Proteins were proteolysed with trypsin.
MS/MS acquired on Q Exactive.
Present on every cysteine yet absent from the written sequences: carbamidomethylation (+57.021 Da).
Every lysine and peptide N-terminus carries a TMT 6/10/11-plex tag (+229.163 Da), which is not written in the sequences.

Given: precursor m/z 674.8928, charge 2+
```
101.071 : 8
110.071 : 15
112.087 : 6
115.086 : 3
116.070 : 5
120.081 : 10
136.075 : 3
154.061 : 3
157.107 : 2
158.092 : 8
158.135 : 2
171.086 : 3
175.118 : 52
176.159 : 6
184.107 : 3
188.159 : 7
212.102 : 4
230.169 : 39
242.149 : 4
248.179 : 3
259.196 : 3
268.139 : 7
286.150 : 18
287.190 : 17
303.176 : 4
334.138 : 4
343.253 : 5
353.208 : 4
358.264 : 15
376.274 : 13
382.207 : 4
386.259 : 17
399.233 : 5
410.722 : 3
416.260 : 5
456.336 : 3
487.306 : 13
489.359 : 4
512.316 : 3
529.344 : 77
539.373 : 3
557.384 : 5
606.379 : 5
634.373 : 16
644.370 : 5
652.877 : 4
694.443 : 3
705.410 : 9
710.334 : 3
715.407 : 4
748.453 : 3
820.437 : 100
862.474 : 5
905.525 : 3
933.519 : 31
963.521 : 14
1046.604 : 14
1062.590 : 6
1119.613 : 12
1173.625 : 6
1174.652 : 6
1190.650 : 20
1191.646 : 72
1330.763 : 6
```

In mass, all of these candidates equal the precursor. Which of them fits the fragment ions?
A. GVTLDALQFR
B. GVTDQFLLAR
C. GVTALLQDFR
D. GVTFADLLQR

Chosen: D (GVTFADLLQR). b and y ions that find a matching peak: 10 for A, 8 for B, 8 for C and 18 for D.

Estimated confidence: 99%
Fragment matches: y1 = 175.12, y2 = 303.18, y3 = 416.26, y4 = 529.34, y5 = 644.37, y6 = 715.41, y7 = 862.47, y8 = 963.52, y9 = 1062.59, b1 = 287.19, b2 = 386.26, b3 = 487.31, b4 = 634.37, b5 = 705.41, b6 = 820.44, b7 = 933.52, b8 = 1046.60, b9 = 1174.65, y1-H2O = 157.11, y1-NH3 = 158.09, y2-NH3 = 286.15, y3-NH3 = 399.23, y4-NH3 = 512.32, a1 = 259.20, a2 = 358.26, a4 = 606.38, a7 = 905.53, internal-LQ = 242.15, internal-FAD = 334.14, immonium Q = 101.07, immonium R-NH3 = 112.09, immonium F = 120.08, intact tag = 230.17